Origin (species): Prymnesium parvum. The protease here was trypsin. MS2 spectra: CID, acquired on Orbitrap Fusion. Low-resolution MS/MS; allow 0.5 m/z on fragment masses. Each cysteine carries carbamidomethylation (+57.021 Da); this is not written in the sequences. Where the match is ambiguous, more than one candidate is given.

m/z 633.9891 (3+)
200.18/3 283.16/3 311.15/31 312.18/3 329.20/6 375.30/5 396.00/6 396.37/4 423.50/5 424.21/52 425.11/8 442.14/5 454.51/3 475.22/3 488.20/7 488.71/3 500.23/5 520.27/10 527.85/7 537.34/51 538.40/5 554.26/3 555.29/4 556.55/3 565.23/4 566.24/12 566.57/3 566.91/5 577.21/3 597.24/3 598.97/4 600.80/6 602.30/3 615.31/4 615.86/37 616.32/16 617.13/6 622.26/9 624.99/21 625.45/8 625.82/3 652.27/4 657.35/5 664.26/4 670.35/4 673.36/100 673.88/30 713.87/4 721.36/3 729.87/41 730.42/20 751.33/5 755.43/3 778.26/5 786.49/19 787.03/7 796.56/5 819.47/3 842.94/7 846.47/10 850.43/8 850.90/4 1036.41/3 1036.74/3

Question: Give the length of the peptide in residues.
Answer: Residue count: 17.

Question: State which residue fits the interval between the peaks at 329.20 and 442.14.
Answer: The spacing of 112.94 matches leucine or isoleucine (L/I), whose residue mass is 113.08.

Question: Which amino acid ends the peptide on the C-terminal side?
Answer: K, that is, lysine.

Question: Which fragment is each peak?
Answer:
- b(3)-H2O, 311.15
- b(3), 329.20
- y(8)++ or b(4)-H2O, 424.21
- b(4), 442.14
- b(9)++, 527.85
- b(5)-H2O, 537.34
- b(5)-H2O isotope, 538.40
- b(5), 555.29
- y(10)++, 566.24
- y(11)++, 615.86
- b(11)-H2O++, 624.99
- b(6), 670.35
- y(12)++, 673.36
- y(13)++, 729.87
- y(14)++, 786.49
- y(8), 846.47
- y(15)++, 850.43

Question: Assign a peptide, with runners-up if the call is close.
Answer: EAQLLDVREPDETSLGK 99%

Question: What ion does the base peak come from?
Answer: m/z 673.36 = y(12)++; the last 12 residues (DVREPDETSLGK), charge 2+.

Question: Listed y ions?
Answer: y8, y10, y11, y12, y13, y14 and y15.

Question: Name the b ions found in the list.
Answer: b3, b4, b5, b6 and b9.

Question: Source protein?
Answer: Rhodanese domain-containing protein (AB1Y20_021850, A0AB34JML2), residues 53 to 69.